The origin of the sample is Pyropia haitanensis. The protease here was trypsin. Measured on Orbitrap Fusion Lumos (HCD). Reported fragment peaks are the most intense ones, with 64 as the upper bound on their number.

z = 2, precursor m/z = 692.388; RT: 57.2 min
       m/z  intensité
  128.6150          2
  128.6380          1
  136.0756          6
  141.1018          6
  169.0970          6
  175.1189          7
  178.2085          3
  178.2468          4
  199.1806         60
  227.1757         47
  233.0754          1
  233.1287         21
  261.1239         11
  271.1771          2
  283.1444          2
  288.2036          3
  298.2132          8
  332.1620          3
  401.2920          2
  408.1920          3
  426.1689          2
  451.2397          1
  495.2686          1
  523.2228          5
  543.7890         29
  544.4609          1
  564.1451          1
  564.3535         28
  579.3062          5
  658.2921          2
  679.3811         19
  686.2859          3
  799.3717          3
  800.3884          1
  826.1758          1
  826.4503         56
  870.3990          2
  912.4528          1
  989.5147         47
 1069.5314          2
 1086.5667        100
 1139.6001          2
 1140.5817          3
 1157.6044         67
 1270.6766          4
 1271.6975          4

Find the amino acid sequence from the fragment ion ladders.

The precursor appears at m/z 692.388 with charge 2+; its neutral mass is 1382.761 Da.

The y ions, taken from the C-terminus, build up from water plus a proton (19.018):
y1 175.1189: +156.1011 = R
y2 288.2036: +113.0847 = L/I
y3 401.2920: +113.0884 = L/I
y4 564.3535: +163.0615 = Y
y5 679.3811: +115.0276 = D
y6 826.4503: +147.0692 = F
y7 989.5147: +163.0644 = Y
y8 1086.5667: +97.0520 = P
y9 1157.6044: +71.0377 = A
y10 1270.6766: +113.0722 = L/I
End of the y ladder to MH+: 113.09 = L/I

b ladder, starting at 1.007 for a proton, read from the N-terminus:
b2 227.1757: +226.1684 = possibly L/I + L/I
b3 298.2132: +71.0375 = A

The peptide in the match is IIAPYFDYIIR, at 1382.760 Da by calculation. The masses do not tell L from I, so that choice is not read from the ladders.

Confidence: 0.99
Fragment ions: 1086.5667 y8, 1157.6044 y9, 199.1806 a2, 826.4503 y6, 989.5147 y7, 227.1757 b2, 543.7890 y8++, 564.3535 y4, 233.1287 internal-PY-CO, 679.3811 y5, 261.1239 internal-PY, 298.2132 b3, 175.1189 y1, 169.0970 internal-AP, 141.1018 internal-AP-CO, 136.0756 imm Y, 523.2228 internal-PYFD, 579.3062 y9++, 1270.6766 y10, 799.3717 internal-PYFDYI, 686.2859 internal-PYFDY, 408.1920 internal-PYF, 1140.5817 y9-NH3, 288.2036 y2, 332.1620 internal-APY, 1069.5314 y8-NH3, 1139.6001 y9-H2O, 401.2920 y3, 426.1689 internal-YFD, 271.1771 y2-NH3